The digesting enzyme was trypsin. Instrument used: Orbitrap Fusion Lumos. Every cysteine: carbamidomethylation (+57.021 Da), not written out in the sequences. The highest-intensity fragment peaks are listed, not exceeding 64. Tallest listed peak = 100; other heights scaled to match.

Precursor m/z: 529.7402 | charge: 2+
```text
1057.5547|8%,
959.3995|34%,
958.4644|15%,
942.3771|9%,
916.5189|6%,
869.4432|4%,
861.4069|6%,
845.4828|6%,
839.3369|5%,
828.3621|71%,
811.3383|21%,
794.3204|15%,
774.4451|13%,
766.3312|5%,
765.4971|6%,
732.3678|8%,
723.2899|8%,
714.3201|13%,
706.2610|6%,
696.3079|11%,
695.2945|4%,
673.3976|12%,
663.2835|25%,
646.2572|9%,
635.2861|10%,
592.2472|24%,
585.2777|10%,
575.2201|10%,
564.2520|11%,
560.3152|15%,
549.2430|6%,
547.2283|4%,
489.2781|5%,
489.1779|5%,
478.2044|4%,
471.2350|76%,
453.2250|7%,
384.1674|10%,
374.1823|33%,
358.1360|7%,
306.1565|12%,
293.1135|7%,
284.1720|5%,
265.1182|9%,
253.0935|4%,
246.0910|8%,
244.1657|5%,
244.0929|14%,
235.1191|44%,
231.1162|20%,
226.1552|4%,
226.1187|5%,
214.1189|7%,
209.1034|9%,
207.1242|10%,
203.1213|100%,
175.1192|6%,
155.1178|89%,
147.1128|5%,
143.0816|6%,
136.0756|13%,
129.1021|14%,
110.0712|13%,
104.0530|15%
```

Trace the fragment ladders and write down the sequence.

At charge 2+, a precursor m/z of 529.7402 gives a neutral mass of 1057.466 Da.

y ladder, starting at 19.018 for water plus a proton, read from the C-terminus:
y(n) 374.1823: +355.1645 = a gap of unknown composition
y(n) 471.2350: +97.0527 = P
y(n) 585.2777: +114.0427 = N
y(n) 714.3201: +129.0424 = E
y(n) 828.3621: +114.0420 = N
y(n) 959.3995: +131.0374 = M
Beyond the last y ion, up to the whole peptide (MH+): 99.07 = V

That gives VMNENP(355.1645 Da); these steps do not settle the rest.

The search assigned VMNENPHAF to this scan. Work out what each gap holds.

Gap 355.1645 -> HAF (355.164)
Total: 1057.465 Da calculated, 1057.466 Da from the precursor.

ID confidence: 0.99
Peak identities: 203.1213 (a2+), 471.2350 (y4+), 828.3621 (y7+), 235.1191 (internal PH), 959.3995 (y8+), 374.1823 (y3+), 811.3383 (y7-NH3+), 231.1162 (b2+), 104.0530 (M immonium), 244.0929 (internal NE), 714.3201 (y6+), 110.0712 (H immonium), 306.1565 (internal PHA), 696.3079 (y6-H2O+), 207.1242 (internal PH-CO), 585.2777 (y5+), 942.3771 (y8-NH3+), 209.1034 (internal HA), 246.0910 (internal MN), 453.2250 (y4-H2O+), 358.1360 (internal NEN), 489.1779 (internal MNEN), 478.2044 (internal ENPH)